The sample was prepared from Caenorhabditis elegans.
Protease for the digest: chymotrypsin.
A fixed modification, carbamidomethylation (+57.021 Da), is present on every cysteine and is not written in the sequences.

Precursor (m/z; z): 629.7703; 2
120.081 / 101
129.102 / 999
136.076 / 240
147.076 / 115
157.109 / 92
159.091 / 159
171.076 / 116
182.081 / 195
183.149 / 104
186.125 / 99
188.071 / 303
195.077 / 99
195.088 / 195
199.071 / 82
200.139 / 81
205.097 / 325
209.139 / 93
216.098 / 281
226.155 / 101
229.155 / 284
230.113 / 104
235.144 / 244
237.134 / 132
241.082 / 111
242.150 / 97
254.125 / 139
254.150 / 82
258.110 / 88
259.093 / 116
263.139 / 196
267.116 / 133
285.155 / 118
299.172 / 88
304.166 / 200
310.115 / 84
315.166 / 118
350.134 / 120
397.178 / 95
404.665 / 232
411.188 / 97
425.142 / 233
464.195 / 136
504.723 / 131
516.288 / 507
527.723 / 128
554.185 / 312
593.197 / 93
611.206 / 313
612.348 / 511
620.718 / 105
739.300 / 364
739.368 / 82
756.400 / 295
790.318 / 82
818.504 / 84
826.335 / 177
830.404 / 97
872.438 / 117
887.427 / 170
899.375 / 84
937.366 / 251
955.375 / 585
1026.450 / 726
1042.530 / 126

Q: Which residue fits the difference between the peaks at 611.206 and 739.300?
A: Measured gap 128.094 versus residue mass 128.095: a match to lysine (K).

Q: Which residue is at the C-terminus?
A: W (tryptophan).

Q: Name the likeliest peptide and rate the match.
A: HGDDEGKSEVW - very high

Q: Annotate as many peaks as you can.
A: 955.38 b9 | 739.30 b7 | 205.10 y1 | 611.21 b6 | 554.19 b5 | 937.37 b9-H2O | 425.14 b4 | 404.67 b8-H2O(2+) | 304.17 y2 | 195.09 b2 | 826.34 b8 | 159.09 immonium W | 527.72 b10(2+) | 315.17 internal EGK | 593.20 b6-H2O | 310.12 b3

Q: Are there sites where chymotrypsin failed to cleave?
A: No missed sites.

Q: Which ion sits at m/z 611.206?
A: m/z 611.206, ion b6, the first 6 residues (HGDDEG), charge 1+.

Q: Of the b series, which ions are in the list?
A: b2, b3, b4, b5, b6, b7, b8, b9 and b10.